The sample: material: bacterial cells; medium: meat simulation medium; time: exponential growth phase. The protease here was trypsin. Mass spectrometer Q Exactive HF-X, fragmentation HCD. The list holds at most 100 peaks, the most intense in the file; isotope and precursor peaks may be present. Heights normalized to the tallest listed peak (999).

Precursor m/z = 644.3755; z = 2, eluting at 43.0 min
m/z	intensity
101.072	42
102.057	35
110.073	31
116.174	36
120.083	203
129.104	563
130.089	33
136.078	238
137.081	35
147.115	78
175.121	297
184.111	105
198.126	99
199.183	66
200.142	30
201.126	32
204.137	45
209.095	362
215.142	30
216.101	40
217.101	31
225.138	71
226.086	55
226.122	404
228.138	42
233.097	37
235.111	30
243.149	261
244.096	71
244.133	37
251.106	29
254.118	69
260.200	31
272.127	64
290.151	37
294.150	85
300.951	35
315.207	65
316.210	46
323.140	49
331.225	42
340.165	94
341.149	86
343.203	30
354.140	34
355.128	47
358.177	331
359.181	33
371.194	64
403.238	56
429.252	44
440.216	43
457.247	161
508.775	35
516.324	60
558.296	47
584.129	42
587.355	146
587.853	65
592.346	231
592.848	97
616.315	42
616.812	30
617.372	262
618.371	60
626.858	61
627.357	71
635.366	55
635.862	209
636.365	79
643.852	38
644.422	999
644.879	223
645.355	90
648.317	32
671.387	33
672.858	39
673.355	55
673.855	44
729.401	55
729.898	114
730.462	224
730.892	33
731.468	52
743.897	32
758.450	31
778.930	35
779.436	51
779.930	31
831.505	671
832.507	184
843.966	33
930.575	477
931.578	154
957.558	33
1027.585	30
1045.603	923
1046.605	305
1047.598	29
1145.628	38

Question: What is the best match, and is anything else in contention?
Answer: NKDVTITLIDR [almost certain, 99%]

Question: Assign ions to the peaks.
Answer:
175.121  y1
201.126  internal VT
215.142  internal TI
225.138  b2-H2O
226.122  b2-NH3
243.149  b2
244.133  internal KD
290.151  y2
340.165  b3-H2O
341.149  b3-NH3
343.203  internal KDV
358.177  b3
359.181  b3+i
403.238  y3
429.252  a4
440.216  b4-NH3
457.247  b4
516.324  y4
558.296  b5
587.355  y10(2+)
587.853  y10(2+)+i
617.372  y5
618.371  y5+i
635.366  precursor-H2O(2+)
635.862  precursor-NH3(2+)
636.365  precursor-NH3(2+)+i
671.387  b6
730.462  y6
731.468  y6+i
831.505  y7
832.507  y7+i
930.575  y8
931.578  y8+i
1027.585  y9-H2O
1045.603  y9
1046.605  y9+i

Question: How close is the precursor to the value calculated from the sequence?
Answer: m/z (calc) = 644.3670; error = +13.2 ppm.

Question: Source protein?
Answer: NADH:ubiquinone reductase (non-electrogenic) (CKN69_03465, A0A2R7ZTK3, Carnobacterium divergens), residues 29 to 39 (not unique: other genes encoding it, 2).

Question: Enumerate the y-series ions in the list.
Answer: y1, y2, y3, y4, y5, y6, y7, y8, y9 and y10.

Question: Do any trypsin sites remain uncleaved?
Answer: 1, located after K2.